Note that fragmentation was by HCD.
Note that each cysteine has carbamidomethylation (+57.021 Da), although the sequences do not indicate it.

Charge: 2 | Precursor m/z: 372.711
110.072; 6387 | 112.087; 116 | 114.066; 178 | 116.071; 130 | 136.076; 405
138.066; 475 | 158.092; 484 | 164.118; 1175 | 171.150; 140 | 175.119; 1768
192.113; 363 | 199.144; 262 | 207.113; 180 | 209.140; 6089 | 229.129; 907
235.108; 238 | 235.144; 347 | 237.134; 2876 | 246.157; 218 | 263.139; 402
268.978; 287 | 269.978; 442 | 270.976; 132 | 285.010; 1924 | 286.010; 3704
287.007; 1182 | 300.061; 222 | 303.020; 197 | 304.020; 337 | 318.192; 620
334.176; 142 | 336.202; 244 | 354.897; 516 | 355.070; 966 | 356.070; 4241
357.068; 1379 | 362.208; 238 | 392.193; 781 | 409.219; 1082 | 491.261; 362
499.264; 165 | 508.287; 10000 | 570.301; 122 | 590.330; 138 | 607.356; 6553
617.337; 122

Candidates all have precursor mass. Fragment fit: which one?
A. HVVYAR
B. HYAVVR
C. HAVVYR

A; HVVYAR. How many b and y ions does each candidate match? 9 for A, 3 for B and 3 for C.

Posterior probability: 99%
Fragment assignments:
508.287	y(4)
607.356	y(5)
110.072	imm H
209.140	a(2)
237.134	b(2)
175.119	y(1)
409.219	y(3)
229.129	y(2)-NH3
392.193	y(3)-NH3
318.192	b(3)-H2O
158.092	y(1)-NH3
136.076	imm Y
263.139	int VY
491.261	y(4)-NH3
235.144	int VY-CO
199.144	int VV
336.202	b(3)
235.108	int YA
362.208	int VVY
246.157	y(2)
207.113	int YA-CO
499.264	b(4)
334.176	int VYA
171.150	int VV-CO
590.330	y(5)-NH3
570.301	b(5)
112.087	imm R-NH3